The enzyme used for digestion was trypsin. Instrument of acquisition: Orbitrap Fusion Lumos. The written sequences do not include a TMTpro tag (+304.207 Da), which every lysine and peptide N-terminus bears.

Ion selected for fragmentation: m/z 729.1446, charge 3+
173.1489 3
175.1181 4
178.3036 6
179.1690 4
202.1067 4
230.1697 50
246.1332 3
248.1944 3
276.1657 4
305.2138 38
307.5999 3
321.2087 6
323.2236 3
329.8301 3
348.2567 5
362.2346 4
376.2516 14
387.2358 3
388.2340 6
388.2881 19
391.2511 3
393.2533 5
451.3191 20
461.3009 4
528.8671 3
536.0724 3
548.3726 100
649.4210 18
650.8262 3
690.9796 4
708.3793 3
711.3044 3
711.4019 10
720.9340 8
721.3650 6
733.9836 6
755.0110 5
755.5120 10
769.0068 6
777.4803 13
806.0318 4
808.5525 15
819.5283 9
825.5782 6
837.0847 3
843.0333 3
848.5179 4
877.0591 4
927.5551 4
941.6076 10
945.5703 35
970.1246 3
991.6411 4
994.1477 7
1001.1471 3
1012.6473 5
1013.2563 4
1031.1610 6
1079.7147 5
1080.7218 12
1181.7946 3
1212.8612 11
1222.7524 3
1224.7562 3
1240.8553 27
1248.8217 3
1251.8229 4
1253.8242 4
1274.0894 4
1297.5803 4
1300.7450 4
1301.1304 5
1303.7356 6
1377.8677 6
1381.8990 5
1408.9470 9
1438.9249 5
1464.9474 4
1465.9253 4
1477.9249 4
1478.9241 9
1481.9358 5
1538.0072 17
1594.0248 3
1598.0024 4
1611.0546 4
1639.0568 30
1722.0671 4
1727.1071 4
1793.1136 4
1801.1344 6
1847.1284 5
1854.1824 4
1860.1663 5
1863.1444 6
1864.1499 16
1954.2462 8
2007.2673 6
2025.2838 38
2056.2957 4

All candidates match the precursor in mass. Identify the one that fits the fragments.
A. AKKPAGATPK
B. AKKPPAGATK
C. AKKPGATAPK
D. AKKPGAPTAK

A; AKKPAGATPK. b and y ions that find a matching peak: 13 for A, 7 for B, 9 for C and 7 for D.

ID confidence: very strong
Ions assigned: whole tag at 305.2138; a1 at 348.2567; b1 at 376.2516; y1 at 451.3191; y2 at 548.3726; y3 at 649.4210; b7++ at 769.0068; y5 at 777.4803; b2 at 808.5525; b8++ at 819.5283; y6 at 848.5179; y7-H2O at 927.5551; y7 at 945.5703; a3 at 1212.8612; b3 at 1240.8553; y8 at 1377.8677; b5 at 1408.9470